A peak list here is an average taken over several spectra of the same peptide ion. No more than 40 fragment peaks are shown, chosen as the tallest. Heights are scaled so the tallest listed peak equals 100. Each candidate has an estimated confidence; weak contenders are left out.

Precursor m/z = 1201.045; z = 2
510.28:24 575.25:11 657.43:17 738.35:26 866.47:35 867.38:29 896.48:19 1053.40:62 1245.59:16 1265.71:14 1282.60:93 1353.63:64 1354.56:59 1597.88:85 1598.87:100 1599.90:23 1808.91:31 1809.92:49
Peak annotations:
y8+: 866.47
y12+: 1282.60
y13+: 1353.63
y15+: 1597.88
y17+: 1809.92
y12-NH3+: 1265.71
y17-H2O++: 896.48
b5-NH3+: 575.25
y13+ isotope: 1354.56
y15+ isotope: 1598.87
Likeliest peptide: VTFDEPN(+0.98)PFATEGEEAASVAYR
Confidence in the match: about even, 60%

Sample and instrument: Species: Zea mays. How were the ions fragmented? By HCD. Low-resolution MS/MS; allow 0.5 m/z on fragment masses.